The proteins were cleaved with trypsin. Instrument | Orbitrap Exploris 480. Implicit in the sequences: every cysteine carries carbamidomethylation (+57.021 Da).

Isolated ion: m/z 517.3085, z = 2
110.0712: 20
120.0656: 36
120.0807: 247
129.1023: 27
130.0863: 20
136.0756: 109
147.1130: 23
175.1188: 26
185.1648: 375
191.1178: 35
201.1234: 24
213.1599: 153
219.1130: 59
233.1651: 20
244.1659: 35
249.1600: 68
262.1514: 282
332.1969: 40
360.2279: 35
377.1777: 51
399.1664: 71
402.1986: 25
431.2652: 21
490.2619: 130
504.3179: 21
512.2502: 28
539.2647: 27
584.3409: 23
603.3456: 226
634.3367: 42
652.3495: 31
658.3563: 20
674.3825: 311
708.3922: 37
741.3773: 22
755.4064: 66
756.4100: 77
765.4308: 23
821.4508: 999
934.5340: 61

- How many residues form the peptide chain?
  Residues: 9.

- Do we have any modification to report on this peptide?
  No modifications to list.

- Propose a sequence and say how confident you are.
  1) VIFAILDSR - 0.90

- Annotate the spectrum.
  175.1188,y1
262.1514,y2
377.1777,y3
490.2619,y4
603.3456,y5
674.3825,y6
821.4508,y7
934.5340,y8
213.1599,b2
360.2279,b3
431.2652,b4
185.1648,a2
191.1178,internal FA-CO
219.1130,internal FA
332.1969,internal IFA
120.0807,F immonium